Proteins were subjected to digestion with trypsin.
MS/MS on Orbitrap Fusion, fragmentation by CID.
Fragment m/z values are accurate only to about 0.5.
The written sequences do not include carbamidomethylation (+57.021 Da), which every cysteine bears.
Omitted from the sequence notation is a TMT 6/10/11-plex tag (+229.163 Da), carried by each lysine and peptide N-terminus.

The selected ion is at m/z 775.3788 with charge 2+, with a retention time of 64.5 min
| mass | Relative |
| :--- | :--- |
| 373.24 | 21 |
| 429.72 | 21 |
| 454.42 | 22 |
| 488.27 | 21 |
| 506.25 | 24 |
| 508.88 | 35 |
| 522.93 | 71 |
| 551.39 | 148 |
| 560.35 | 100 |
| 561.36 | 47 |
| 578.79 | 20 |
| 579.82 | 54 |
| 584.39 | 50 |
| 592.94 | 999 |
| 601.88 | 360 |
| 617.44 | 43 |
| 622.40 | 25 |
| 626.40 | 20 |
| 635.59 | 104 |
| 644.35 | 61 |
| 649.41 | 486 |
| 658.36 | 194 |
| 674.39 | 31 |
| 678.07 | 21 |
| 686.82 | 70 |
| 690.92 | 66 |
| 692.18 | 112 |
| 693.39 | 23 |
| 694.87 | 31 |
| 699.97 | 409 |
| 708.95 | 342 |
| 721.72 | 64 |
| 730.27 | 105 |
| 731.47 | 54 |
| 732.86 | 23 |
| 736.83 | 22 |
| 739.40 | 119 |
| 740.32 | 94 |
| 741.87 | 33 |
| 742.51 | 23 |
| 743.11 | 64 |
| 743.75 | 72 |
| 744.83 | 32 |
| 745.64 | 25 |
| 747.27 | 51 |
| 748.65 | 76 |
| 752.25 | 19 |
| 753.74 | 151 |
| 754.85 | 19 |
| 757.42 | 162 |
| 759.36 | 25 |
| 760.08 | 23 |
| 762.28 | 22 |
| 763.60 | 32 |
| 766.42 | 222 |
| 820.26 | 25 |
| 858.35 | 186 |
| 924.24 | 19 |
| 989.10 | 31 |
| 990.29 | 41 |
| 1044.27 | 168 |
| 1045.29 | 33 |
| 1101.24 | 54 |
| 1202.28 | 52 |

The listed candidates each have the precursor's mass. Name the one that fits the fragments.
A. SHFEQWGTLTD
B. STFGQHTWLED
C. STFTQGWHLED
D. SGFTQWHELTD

A, SHFEQWGTLTD. Match counts for b and y ions: 16 for A, 4 for B, 3 for C and 6 for D.

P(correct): 99%
Fragment annotation: y5 506.25 | y6 692.18 | y7 820.26 | b4 730.27 | b5 858.35 | b6 1044.27 | b7(2+) 551.39 | b8(2+) 601.88 | b9(2+) 658.36 | b10(2+) 708.95 | y5-H2O 488.27 | b9-H2O(2+) 649.41 | b10-H2O(2+) 699.97 | prec-H2O(2+) 766.42 | b6 iso1 1045.29